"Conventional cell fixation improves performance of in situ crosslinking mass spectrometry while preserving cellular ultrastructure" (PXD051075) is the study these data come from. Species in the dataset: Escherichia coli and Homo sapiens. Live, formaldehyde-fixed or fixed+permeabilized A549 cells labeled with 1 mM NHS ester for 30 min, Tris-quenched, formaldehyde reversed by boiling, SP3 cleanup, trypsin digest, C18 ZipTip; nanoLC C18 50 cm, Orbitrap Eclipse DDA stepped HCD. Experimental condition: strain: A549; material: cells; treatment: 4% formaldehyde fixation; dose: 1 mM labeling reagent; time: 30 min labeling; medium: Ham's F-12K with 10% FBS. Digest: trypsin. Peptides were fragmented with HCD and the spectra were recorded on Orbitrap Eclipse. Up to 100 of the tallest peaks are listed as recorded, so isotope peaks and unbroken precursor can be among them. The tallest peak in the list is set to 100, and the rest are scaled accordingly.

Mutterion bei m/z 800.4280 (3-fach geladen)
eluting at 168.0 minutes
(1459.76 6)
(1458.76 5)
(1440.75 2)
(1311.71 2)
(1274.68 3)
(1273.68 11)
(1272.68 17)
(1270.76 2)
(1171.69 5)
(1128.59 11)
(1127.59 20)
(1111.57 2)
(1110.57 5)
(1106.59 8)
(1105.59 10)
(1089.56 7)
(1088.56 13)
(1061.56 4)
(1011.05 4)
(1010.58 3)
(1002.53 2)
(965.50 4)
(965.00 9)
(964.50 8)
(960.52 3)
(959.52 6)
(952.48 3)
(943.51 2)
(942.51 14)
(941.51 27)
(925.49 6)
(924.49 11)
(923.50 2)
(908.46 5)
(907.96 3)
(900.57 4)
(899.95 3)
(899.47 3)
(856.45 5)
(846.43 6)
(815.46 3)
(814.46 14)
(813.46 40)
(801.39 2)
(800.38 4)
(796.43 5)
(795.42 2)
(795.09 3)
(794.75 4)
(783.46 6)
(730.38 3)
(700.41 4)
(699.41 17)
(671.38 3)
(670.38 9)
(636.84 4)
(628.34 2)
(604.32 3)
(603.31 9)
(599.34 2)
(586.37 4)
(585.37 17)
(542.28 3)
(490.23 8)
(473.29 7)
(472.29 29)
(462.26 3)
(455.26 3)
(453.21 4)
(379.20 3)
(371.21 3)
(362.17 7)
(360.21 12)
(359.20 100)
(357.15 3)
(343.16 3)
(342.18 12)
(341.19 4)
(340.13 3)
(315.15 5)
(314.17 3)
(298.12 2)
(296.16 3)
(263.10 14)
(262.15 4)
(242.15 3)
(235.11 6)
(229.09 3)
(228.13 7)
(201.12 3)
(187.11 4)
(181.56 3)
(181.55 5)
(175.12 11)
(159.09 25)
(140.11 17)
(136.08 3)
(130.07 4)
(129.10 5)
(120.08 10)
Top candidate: FDVQLKDLEK(prop)WQNNLLPSR (confidence 90%)
Mods: propionylation on K10; Elemental formula: C109H171N29O32; Monoisotopic mass: 2398.2645 Da; Matched intensity: 82%; Protein: Small ribosomal subunit protein uS8 (RPS15A, P62244); Species: Homo sapiens; Stretches of unproven order: F1-D2, K6-D7
What each peak is: 120.08 imm F, 159.09 imm W, 175.12 y1+, 228.13 y4-NH3++, 229.09 internal NN, 235.11 a2+, 242.15 internal QL, 262.15 y2+, 263.10 b2+, 296.16 internal EK(prop)-H2O, 314.17 internal EK(prop), 315.15 internal WQ, 341.19 y3-H2O+, 342.18 y3-NH3+, 343.16 internal DVQ, 357.15 internal QNN, 359.20 y3+, 360.21 y3+ M+1, 362.17 b3+, 371.21 internal K(prop)W, 455.26 y4-NH3+, 462.26 y8-H2O++, 472.29 y4+, 473.29 y4+ M+1, 490.23 b4+, 542.28 internal DLEK(prop), 585.37 y5+, 586.37 y5+ M+1, 603.31 b5+, 604.32 b5+ M+1, 636.84 b10++, 699.41 y6+, 700.41 y6+ M+1, 794.75 parent-NH3+++, 795.09 parent-NH3+++ M+1, 795.42 parent-NH3+++ M+2, 796.43 y7-NH3+, 813.46 y7+, 814.46 y7+ M+1, 815.46 y7+ M+2, 846.43 b7+, 907.96 b14++, 908.46 b14++ M+1, 923.50 y8-H2O+, 924.49 y8-NH3+, 925.49 y8-NH3+ M+1, 941.51 y8+, 942.51 y8+ M+1, 943.51 y8+ M+2, 959.52 b8+, 960.52 b8+ M+1, 964.50 b15++, 965.00 b15++ M+1, 965.50 b15++ M+2, 1011.05 y16-NH3++, 1088.56 b9+, 1089.56 b9+ M+1, 1110.57 y9-NH3+, 1111.57 y9-NH3+ M+1, 1127.59 y9+, 1128.59 y9+ M+1, 1272.68 b10+, 1273.68 b10+ M+1, 1274.68 b10+ M+2, 1311.71 y10+, 1440.75 y11+, 1458.76 b11+, 1459.76 b11+ M+1